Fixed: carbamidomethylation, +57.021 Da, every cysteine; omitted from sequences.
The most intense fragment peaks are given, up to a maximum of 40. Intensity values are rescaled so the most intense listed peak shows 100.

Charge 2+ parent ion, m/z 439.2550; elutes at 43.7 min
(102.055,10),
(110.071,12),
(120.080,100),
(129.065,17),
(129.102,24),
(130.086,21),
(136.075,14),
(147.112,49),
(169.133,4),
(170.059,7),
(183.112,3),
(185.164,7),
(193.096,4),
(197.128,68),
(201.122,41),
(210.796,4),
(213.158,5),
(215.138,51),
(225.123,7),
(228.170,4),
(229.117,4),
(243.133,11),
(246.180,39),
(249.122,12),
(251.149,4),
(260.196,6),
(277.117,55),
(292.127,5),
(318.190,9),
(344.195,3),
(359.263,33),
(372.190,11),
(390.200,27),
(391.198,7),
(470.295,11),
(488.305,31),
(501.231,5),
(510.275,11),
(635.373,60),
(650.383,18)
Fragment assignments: nothing assigned
Leading candidate: none found
Precursor neutral mass: 876.495 Da

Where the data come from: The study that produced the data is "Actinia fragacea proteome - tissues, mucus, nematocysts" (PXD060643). The origin of the sample is Actinia fragacea. Conditions of this sample: extract: SDT buffer protein extract, trypsin digest. For digestion, trypsin was used. Spectrometer: Q Exactive HF.